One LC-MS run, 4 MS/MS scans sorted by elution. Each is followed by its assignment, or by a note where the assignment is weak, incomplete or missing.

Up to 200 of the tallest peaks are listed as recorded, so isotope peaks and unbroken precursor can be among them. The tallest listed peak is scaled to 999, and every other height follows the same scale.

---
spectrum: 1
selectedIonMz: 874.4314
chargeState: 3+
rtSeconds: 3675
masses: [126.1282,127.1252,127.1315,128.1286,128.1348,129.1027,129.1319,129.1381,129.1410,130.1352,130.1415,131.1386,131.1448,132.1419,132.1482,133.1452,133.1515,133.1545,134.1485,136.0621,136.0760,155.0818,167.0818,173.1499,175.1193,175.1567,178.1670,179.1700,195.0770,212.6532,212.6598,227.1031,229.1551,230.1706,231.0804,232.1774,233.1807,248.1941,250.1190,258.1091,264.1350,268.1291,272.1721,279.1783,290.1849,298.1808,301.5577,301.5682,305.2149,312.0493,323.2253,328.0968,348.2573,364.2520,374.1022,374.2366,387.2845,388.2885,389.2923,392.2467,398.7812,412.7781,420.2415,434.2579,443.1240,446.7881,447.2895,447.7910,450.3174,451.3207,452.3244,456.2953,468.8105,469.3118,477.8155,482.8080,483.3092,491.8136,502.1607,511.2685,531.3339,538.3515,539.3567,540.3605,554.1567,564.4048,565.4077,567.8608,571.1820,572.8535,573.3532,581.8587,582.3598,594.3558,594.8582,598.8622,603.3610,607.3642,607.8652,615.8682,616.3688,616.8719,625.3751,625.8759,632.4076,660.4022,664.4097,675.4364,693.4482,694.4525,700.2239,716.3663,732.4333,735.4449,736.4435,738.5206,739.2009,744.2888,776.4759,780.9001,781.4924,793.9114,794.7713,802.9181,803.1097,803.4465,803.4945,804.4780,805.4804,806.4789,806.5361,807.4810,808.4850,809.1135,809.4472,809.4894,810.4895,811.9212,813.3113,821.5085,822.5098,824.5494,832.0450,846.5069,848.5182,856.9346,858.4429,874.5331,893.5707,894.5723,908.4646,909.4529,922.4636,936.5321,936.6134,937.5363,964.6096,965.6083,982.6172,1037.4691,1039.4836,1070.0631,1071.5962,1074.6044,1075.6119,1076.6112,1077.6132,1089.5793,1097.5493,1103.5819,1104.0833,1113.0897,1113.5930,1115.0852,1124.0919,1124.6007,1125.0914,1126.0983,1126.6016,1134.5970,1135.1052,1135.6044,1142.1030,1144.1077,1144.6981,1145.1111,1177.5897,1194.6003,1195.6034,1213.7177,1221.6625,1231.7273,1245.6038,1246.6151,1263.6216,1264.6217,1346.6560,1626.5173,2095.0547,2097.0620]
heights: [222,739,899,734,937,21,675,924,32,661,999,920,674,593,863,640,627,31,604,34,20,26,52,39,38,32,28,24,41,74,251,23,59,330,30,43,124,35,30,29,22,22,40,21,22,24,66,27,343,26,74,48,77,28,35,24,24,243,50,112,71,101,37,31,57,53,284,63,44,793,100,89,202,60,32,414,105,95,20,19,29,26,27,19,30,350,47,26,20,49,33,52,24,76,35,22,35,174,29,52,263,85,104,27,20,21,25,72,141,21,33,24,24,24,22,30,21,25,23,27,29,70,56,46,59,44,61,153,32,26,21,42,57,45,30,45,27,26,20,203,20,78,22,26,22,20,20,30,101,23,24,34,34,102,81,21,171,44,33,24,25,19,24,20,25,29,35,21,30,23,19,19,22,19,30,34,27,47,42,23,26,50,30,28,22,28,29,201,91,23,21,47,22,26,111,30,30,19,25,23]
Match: [+304.2071]-SK[+304.2071]S[+79.9663]APTS[+79.9663]PC[+58.0055]DQELK[+304.2071]
Probability correct: 75%
Lower-ranked matches: [+304.2071]-SK[+304.2071]SAPT[+79.9663]S[+79.9663]PC[+58.0055]DQELK[+304.2071], probability 10%
Fragment matches, taking the likeliest candidate: reporter at 126.13 | reporter at 127.13 | reporter at 127.13 | reporter at 128.13 | reporter at 128.13 | reporter at 129.13 | reporter at 129.14 | reporter at 129.14 | reporter at 130.14 | reporter at 130.14 | reporter at 131.14 | reporter at 131.14 | reporter at 132.14 | reporter at 132.15 | reporter at 133.15 | reporter at 133.15 | reporter at 133.15 | reporter at 134.15 | QE internal at 258.11 | intact tag at 305.21 | a1 at 364.25 | PC[+58.0055]D internal at 374.10 | b1 at 392.25 | b2(2+) at 412.78 | b3-H3PO4(2+) at 447.29 | b3-H3PO4(2+)+i at 447.79 | y1 at 451.32 | y1+i at 452.32 | b4-H3PO4(2+) at 482.81 | b4-H3PO4(2+)+i at 483.31 | PC[+58.0055]DQ internal at 502.16 | b5-H3PO4(2+) at 531.33 | y2 at 564.40 | y2+i at 565.41 | b6-H3PO4(2+) at 581.86 | b6-H3PO4(2+)+i at 582.36 | y3-H2O at 675.44 | y3 at 693.45 | y3+i at 694.45 | PTS[+79.9663]PC[+58.0055]D internal at 739.20 | PC[+58.0055]DQEL internal at 744.29 | y4-H2O at 803.49 | y4-NH3 at 804.48 | y4-NH3+i at 805.48 | y4-NH3+2i at 806.48 | b2-H2O at 806.54 | y4 at 821.51 | y4+i at 822.51 | b2 at 824.55 | b3-H3PO4 at 893.57 | b3-H3PO4+i at 894.57 | y5 at 936.53 | y5+i at 937.54 | b4-H3PO4 at 964.61 | b4-H3PO4+i at 965.61 | y6 at 1097.55 | y7 at 1194.60 | y7+i at 1195.60 | y8-H3PO4 at 1263.62 | y8-H3PO4+i at 1264.62

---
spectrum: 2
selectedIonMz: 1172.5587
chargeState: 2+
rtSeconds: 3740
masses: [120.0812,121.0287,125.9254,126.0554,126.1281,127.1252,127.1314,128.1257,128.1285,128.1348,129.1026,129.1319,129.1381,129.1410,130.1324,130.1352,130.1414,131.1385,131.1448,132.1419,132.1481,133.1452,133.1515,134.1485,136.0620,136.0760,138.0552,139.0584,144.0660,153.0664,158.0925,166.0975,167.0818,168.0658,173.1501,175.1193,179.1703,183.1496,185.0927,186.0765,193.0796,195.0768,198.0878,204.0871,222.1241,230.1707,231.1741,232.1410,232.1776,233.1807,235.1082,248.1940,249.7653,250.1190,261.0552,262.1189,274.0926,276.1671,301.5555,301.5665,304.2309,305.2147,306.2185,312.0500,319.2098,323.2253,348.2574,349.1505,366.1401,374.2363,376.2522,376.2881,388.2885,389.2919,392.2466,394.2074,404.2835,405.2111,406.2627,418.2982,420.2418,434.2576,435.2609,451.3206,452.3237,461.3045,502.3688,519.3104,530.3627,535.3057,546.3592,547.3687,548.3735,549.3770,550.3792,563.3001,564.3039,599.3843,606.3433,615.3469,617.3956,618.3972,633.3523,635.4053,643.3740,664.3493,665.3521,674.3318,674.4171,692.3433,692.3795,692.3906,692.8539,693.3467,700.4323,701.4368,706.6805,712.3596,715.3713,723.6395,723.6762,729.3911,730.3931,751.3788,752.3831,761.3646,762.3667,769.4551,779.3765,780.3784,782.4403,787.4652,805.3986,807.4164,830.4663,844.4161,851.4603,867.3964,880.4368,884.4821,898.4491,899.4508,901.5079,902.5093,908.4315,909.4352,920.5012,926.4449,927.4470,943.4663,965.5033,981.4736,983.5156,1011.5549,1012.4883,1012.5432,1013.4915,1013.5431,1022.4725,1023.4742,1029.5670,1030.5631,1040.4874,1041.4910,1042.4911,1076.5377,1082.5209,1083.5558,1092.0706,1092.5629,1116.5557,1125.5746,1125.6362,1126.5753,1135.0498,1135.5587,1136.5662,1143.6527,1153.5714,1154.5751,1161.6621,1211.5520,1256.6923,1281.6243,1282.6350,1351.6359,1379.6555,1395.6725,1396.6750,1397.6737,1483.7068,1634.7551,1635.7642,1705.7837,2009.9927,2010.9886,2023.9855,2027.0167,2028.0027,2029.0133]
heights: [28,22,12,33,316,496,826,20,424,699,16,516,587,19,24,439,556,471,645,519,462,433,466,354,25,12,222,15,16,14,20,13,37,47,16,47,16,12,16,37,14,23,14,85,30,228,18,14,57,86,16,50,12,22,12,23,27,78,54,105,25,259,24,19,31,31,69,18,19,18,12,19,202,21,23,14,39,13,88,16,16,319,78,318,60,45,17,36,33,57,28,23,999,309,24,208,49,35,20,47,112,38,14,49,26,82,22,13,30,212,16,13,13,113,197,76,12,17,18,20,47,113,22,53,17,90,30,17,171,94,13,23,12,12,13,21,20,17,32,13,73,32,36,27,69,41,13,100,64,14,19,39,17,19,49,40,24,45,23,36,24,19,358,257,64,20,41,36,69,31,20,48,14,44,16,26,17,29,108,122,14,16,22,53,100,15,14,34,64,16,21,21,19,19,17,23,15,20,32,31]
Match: [+304.2071]-EEESFNIQNS[+79.9663]M[+15.9949]SPK[+304.2071]
Probability correct: 80%
Lower-ranked matches: [+304.2071]-EEESFNIQNSM[+15.9949]S[+79.9663]PK[+304.2071], probability 20%
Fragment matches, taking the likeliest candidate: imm F at 120.08 | reporter at 126.13 | reporter at 127.13 | reporter at 127.13 | reporter at 128.13 | reporter at 128.13 | reporter at 128.13 | reporter at 129.13 | reporter at 129.14 | reporter at 129.14 | reporter at 130.13 | reporter at 130.14 | reporter at 130.14 | reporter at 131.14 | reporter at 131.14 | reporter at 132.14 | reporter at 132.15 | reporter at 133.15 | reporter at 133.15 | reporter at 134.15 | SP-H2O internal at 167.08 | SP internal at 185.09 | SF internal at 235.11 | FN internal at 262.12 | intact tag at 305.21 | intact tag+i at 306.22 | SFN internal at 349.15 | a1 at 406.26 | b1 at 434.26 | b1+i at 435.26 | y1 at 451.32 | y1+i at 452.32 | y2-H2O at 530.36 | a2 at 535.31 | y2 at 548.37 | y2+i at 549.38 | y2+2i at 550.38 | b2 at 563.30 | b2+i at 564.30 | y3-H2O at 617.40 | y3-H2O+i at 618.40 | y3 at 635.41 | a3 at 664.35 | a3+i at 665.35 | b3-H2O at 674.33 | b3 at 692.34 | a4 at 751.38 | a4+i at 752.38 | b4-H2O at 761.36 | b4-H2O+i at 762.37 | b4 at 779.38 | b4+i at 780.38 | y4 at 782.44 | y5-H3PO4 at 851.46 | a5 at 898.45 | a5+i at 899.45 | b5-H2O at 908.43 | b5-H2O+i at 909.44 | b5 at 926.44 | b5+i at 927.45 | y6-H3PO4 at 965.50 | a6 at 1012.49 | a6+i at 1013.49 | b6-H2O at 1022.47 | b6 at 1040.49 | b6+i at 1041.49 | b6+2i at 1042.49 | a7 at 1125.57 | a7+i at 1126.58 | b7-H2O at 1135.56 | b7-H2O+i at 1136.57 | b7 at 1153.57 | b7+i at 1154.58 | b8 at 1281.62 | b9 at 1395.67 | y11-H2O at 1634.76 | y11-H2O+i at 1635.76

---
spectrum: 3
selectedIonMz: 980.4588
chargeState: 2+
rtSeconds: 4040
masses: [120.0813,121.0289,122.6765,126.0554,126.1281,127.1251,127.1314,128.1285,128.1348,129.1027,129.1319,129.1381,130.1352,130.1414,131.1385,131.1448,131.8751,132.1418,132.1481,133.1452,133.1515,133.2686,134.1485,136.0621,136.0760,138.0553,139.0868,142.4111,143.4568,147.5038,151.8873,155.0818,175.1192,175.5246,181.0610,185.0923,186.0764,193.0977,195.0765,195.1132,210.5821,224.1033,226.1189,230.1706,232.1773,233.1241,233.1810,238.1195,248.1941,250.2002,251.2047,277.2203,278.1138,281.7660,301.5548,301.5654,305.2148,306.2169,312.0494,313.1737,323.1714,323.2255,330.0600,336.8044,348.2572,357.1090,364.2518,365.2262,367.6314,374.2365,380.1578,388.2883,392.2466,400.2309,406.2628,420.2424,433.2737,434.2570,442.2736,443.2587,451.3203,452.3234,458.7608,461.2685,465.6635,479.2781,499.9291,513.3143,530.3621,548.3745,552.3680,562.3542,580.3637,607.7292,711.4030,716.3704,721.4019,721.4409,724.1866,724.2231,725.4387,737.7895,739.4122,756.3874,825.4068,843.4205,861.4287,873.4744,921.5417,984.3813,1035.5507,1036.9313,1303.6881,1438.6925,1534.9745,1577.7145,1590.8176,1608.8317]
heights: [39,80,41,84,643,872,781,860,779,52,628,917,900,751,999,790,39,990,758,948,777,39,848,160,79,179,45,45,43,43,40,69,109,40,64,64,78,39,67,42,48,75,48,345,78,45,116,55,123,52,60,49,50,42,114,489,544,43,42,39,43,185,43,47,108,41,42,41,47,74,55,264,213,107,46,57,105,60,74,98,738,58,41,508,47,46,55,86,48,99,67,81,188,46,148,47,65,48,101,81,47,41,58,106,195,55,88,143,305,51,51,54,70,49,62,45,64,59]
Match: [+304.2071]-SS[+79.9663]PSES[+79.9663]PLMEK[+304.2071]
Probability correct: 55%
Lower-ranked matches: [+304.2071]-SSPS[+79.9663]ES[+79.9663]PLMEK[+304.2071], probability 30%; [+304.2071]-SS[+79.9663]PS[+79.9663]ESPLMEK[+304.2071], probability 10%
Fragment matches, taking the likeliest candidate: reporter at 126.13 | reporter at 127.13 | reporter at 127.13 | reporter at 128.13 | reporter at 128.13 | reporter at 129.13 | reporter at 129.14 | reporter at 130.14 | reporter at 130.14 | reporter at 131.14 | reporter at 131.14 | reporter at 132.14 | reporter at 132.15 | reporter at 133.15 | reporter at 133.15 | reporter at 134.15 | intact tag at 305.21 | intact tag+i at 306.22 | a1 at 364.25 | b1 at 392.25 | y1 at 451.32 | y1+i at 452.32 | y2-H2O at 562.35 | y2 at 580.36 | y3 at 711.40 | y5 at 921.54 | y9-H3PO4 at 1303.69

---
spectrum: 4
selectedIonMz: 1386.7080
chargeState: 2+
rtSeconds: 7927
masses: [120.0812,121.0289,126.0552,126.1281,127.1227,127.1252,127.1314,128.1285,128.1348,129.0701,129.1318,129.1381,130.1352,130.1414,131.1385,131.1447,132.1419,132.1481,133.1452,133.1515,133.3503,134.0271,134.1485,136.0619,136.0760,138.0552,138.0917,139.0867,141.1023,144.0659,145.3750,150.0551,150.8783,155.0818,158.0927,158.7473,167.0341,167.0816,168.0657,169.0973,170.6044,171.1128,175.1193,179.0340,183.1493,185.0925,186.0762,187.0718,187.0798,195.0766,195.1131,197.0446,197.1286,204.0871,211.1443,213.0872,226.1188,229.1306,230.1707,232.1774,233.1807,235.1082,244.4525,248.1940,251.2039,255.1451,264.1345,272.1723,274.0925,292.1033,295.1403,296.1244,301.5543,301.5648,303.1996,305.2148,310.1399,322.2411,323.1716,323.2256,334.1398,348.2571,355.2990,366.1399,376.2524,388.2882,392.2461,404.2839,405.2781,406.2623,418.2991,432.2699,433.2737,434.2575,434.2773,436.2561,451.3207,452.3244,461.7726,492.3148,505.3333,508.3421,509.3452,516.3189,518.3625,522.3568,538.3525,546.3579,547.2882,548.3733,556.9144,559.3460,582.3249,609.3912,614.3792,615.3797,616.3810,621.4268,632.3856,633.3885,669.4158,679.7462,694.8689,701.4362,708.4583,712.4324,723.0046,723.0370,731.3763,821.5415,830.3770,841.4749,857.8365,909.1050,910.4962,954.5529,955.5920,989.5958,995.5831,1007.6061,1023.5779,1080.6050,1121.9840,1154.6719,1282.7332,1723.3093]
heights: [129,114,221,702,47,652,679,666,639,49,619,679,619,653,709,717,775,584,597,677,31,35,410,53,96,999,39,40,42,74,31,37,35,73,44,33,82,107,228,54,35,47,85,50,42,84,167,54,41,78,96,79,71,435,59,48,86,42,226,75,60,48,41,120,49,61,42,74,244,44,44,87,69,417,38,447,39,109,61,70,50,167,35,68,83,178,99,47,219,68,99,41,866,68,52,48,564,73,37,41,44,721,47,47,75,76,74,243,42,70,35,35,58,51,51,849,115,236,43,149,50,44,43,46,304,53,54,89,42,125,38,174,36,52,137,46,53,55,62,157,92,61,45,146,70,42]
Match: [+304.2071]-QLS[+79.9663]PES[+79.9663]LGTLQFGELSLGK[+304.2071]
Probability correct: 65%
Lower-ranked matches: [+304.2071]-QLS[+79.9663]PESLGT[+79.9663]LQFGELSLGK[+304.2071], probability 20%; [+304.2071]-QLSPES[+79.9663]LGT[+79.9663]LQFGELSLGK[+304.2071], probability 15%
Fragment matches, taking the likeliest candidate: imm F at 120.08 | reporter at 126.13 | reporter at 127.12 | reporter at 127.13 | reporter at 127.13 | reporter at 128.13 | reporter at 128.13 | reporter at 129.13 | reporter at 129.14 | reporter at 130.14 | reporter at 130.14 | reporter at 131.14 | reporter at 131.14 | reporter at 132.14 | reporter at 132.15 | reporter at 133.15 | reporter at 133.15 | reporter at 134.15 | intact tag at 305.21 | FGE internal at 334.14 | a1 at 405.28 | b1 at 433.27 | b1+i at 434.28 | y1 at 451.32 | y1+i at 452.32 | y2 at 508.34 | y2+i at 509.35 | a2 at 518.36 | b2 at 546.36 | b3-H3PO4 at 615.38 | b3-H3PO4+i at 616.38 | y3 at 621.43 | y4 at 708.46 | b4-H3PO4 at 712.43 | y5 at 821.54 | b5-H3PO4 at 841.47 | y7-H2O at 989.60 | y7 at 1007.61 | y8 at 1154.67 | y9 at 1282.73

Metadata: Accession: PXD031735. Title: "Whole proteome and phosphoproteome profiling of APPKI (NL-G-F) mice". The sample is from Mus musculus. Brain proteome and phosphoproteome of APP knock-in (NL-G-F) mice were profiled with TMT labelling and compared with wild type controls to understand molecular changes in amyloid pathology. The sample: material: brain. Digestion: trypsin. Instrument used: Q Exactive HF. Fragmentation used: HCD.